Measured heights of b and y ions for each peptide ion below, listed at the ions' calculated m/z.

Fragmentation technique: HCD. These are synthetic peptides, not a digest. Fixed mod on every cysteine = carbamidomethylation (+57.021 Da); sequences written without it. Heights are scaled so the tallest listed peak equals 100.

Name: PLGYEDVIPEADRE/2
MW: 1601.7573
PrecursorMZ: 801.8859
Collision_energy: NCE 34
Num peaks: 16
211.144 37 b2
268.166 49 b3
304.162 29 y2
431.229 11 b4
490.226 16 y4
560.271 15 b5
675.298 20 b6
716.321 100 y6
774.367 7 b7
829.405 34 y7
928.473 40 y8
1043.500 33 y9
1172.543 32 y10
1335.606 9 y11
1392.628 55 y12
1505.712 10 y13

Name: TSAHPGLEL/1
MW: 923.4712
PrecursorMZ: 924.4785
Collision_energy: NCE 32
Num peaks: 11
260.124 2 b3
261.145 4 y2
374.229 4 y3
397.183 60 b4
494.236 5 b5
528.303 100 y5
551.257 7 b6
664.341 13 b7
665.362 12 y6
736.399 2 y7
793.384 16 b8

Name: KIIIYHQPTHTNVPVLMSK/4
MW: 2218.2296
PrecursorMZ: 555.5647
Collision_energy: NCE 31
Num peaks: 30
147.113 17 y1
234.145 28 y2
242.186 3 b2
337.699 27 y6^2
365.185 19 y3
384.742 8 b6^2
444.919 4 b11^3
448.771 11 b7^2
468.354 2 b4
478.269 32 y4
482.933 27 b12^3
515.956 9 b13^3
563.308 5 y10^2
577.338 13 y5
616.351 7 b10^2
622.329 10 y16^3
631.418 8 b5
660.024 9 y17^3
662.358 22 y12^2
674.391 100 y6
697.719 7 y18^3
723.896 13 b12^2
768.477 11 b6
773.430 19 b13^2
871.491 9 b15^2
876.448 7 y15^2
887.502 9 y8
896.535 3 b7
988.550 7 y9
989.533 3 y17^2

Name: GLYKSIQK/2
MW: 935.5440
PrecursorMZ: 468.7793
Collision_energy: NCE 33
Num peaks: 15
147.113 70 y1
171.113 35 b2
275.171 30 y2
302.195 6 y5^2
334.176 5 b3
383.727 47 y6^2
388.255 15 y3
440.269 11 y7^2
462.271 6 b4
475.287 78 y4
549.303 18 b5
603.382 70 y5
662.387 13 b6
766.446 100 y6
790.446 9 b7

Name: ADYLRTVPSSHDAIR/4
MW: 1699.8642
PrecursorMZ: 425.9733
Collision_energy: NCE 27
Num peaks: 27
175.119 7 y1
187.071 17 b2
288.203 2 y2
294.819 11 y8^3
306.167 17 y5^2
310.164 2 b5^2
349.683 10 y6^2
350.135 2 b3
359.240 10 y3
393.199 9 y7^2
410.222 1 b7^2
413.558 5 y11^3
441.725 78 y8^2
451.253 21 y12^3
474.267 20 y4
491.259 1 y9^2
505.607 100 y13^3
543.950 79 y14^3
611.326 7 y5
614.309 1 b11^2
619.320 2 b5
676.376 2 y12^2
698.358 6 y6
720.367 7 b6
785.390 7 y7
819.436 2 b7
882.443 4 y8

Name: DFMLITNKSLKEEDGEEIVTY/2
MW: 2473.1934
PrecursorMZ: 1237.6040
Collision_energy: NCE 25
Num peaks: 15
263.103 10 b2
283.129 12 y2
394.143 49 b3
507.227 62 b4
620.311 29 b5
721.359 12 b6
810.388 9 y7
832.914 10 b14^2
925.946 8 b16^2
990.467 34 b17^2
1047.009 65 b18^2
1096.543 100 b19^2
1106.556 9 y19^2
1147.067 33 b20^2
1163.613 19 b10

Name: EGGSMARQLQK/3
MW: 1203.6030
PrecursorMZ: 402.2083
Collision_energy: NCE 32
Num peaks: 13
147.113 91 y1
187.071 4 b2
275.171 13 y2
336.711 11 y5^2
372.230 100 y6^2
388.255 5 y3
437.750 92 y7^2
481.266 57 y8^2
509.777 42 y9^2
538.287 39 y10^2
672.415 8 y5
743.452 20 y6
930.446 5 b9

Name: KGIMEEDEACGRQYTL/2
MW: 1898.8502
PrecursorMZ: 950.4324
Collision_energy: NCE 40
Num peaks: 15
132.102 10 y1
186.124 71 b2
233.150 12 y2
299.208 92 b3
430.248 38 b4
559.291 17 b5
680.373 12 y5
737.394 33 y6
803.360 25 b7
897.425 38 y7
968.462 85 y8
1097.504 100 y9
1212.531 38 y10
1341.574 33 y11
1470.617 15 y12

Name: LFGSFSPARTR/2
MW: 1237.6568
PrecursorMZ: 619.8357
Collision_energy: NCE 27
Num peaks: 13
175.119 84 y1
261.160 65 b2
276.167 19 y2
318.181 37 b3
417.733 14 y7^2
489.759 95 y9^2
563.294 88 y10^2
600.358 53 y5
687.390 53 y6
834.458 23 y7
963.505 16 b9
978.512 100 y9
1064.552 47 b10

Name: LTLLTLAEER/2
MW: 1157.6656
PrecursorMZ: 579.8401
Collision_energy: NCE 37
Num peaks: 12
175.119 23 y1
215.139 43 b2
304.162 31 y2
328.223 13 b3
433.204 8 y3
441.307 2 b4
504.241 32 y4
617.325 34 y5
718.373 100 y6
831.457 59 y7
944.541 43 y8
1045.589 13 y9